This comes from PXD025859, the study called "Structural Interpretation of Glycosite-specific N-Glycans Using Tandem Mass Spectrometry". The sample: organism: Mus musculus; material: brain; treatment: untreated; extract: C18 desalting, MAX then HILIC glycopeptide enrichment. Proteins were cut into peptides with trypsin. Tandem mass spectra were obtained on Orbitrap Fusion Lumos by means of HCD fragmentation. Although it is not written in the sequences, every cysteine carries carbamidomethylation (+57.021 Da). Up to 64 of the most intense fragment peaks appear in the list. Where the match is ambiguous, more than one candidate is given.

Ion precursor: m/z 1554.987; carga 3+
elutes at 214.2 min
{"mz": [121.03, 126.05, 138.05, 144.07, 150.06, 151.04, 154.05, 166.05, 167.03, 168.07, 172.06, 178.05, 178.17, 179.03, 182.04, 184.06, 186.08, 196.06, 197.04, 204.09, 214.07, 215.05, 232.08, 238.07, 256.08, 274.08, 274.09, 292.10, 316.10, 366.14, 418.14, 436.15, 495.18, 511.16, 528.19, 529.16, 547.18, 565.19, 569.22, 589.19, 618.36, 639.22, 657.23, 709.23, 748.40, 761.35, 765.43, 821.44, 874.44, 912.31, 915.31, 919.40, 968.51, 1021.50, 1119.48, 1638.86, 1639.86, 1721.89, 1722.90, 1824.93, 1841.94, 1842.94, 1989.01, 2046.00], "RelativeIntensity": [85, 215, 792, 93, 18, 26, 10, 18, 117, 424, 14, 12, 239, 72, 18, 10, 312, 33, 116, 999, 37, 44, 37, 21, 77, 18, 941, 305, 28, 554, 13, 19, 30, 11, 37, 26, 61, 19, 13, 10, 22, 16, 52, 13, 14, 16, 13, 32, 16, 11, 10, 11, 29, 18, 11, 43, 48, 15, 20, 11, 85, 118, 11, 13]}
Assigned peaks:
HexNAc fragment 138.05
HexNAc fragment 144.07
HexNAc-2H2O 168.07
HexNAc-H2O 186.08
HexNAc 204.09
NeuAc-H2O 274.09
NeuAc 292.10
HexHexNAc 366.14
Hex2HexNAc 528.19
y_5+ 618.36
HexHexNAcNeuAc 657.23
y_6-NH3+ 748.40
b_7+ 761.35
y_6+ 765.43
b_8+ 874.44
b_9+ 1021.50
Y0+ 1638.86
Y0+ isotope 1639.86
Y1+ 1841.94
Y1+ isotope 1842.94
Proposed peptide: MTQESALIFPFLNK with an N-glycan of about 3024 Da, composition not settled
Est. probability: 0.90